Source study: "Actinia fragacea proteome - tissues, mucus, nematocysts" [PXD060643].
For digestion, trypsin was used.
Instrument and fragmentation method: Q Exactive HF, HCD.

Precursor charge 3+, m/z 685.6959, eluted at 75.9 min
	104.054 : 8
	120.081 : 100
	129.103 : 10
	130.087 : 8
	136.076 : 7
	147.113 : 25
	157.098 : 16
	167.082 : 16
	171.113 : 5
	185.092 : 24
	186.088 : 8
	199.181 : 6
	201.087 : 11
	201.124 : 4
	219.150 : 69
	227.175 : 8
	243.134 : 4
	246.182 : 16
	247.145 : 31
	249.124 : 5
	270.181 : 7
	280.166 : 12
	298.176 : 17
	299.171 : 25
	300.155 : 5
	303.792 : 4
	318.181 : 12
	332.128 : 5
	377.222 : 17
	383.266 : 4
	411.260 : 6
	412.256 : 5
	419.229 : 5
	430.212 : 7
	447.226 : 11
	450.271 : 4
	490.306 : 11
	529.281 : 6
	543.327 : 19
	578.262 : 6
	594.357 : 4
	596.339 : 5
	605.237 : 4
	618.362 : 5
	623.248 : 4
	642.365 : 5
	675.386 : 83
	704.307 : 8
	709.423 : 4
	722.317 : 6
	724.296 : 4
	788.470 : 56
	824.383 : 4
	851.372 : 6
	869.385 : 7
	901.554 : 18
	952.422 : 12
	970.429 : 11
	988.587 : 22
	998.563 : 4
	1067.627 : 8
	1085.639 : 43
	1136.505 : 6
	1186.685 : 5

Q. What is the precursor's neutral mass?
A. That works out to 2054.066 Da: (m/z − 1.00728) × 3.

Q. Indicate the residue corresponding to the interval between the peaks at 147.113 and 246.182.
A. That is a gap of 99.069, so it matches valine (V) (residue mass 99.068).

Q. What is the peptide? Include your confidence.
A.
1. FVAEMGSFTPSILGQLMVK | firm

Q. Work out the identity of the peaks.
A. 147.113 [y1], 246.182 [y2], 377.222 [y3], 490.306 [y4], 618.362 [y5], 675.386 [y6], 788.470 [y7], 901.554 [y8], 988.587 [y9], 1085.639 [y10], 543.327 [y10++], 1186.685 [y11], 247.145 [b2], 318.181 [b3], 447.226 [b4], 578.262 [b5], 722.317 [b7], 869.385 [b8], 970.429 [b9], 129.103 [y1-H2O], 130.087 [y1-NH3], 1067.627 [y10-H2O], 704.307 [b7-H2O], 851.372 [b8-H2O], 952.422 [b9-H2O], 1136.505 [b11-H2O], 219.150 [a2], 419.229 [a4], 157.098 [int PS-CO], 167.082 [int PS-H2O], 171.113 [int VA], 185.092 [int PS], 186.088 [int GQ], 199.181 [int IL-CO], 201.087 [int AE], 201.124 [int SI], 227.175 [int IL], 249.124 [int FT], 280.166 [int PSI-H2O], 298.176 [int PSI], 299.171 [int LGQ], 300.155 [int VAE], 332.128 [int AEM], 411.260 [int PSIL], 412.256 [int ILGQ], 430.212 [int GQLM], 596.339 [int PSILGQ], 104.054 [Imm-M], 120.081 [Imm-F]